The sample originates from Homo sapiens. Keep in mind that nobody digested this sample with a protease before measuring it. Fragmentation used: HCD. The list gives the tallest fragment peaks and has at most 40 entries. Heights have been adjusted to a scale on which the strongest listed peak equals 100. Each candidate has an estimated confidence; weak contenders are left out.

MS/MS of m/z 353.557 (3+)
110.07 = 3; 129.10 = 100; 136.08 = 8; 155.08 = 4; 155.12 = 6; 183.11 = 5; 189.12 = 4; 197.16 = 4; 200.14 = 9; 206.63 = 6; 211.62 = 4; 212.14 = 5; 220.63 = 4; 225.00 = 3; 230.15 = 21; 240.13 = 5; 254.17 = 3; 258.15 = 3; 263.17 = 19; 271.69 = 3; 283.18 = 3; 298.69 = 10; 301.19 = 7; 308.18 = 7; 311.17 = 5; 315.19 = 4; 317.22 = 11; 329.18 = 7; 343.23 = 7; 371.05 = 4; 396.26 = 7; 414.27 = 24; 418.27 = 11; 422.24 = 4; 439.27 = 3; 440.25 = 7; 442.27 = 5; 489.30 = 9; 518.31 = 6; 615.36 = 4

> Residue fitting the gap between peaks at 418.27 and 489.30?
They sit 71.03 apart, and that matches alanine (A) (residue mass 71.04).

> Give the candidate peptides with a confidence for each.
KAKELATKLG [secure]

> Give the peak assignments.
[(183.11, "b2-NH3+"), (189.12, "y2+"), (200.14, "b2+"), (220.63, "b4-NH3++"), (317.22, "y3+"), (418.27, "y4+"), (439.27, "b4-H2O+"), (440.25, "b4-NH3+"), (489.30, "y5+")]

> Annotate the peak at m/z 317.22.
The identity of the m/z 317.22 peak is y3+: the last 3 residues (KLG), charge 1+.

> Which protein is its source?
Large ribosomal subunit protein eL8 (RPL7A, P62424), residues 257 to 266.

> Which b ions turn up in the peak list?
b2.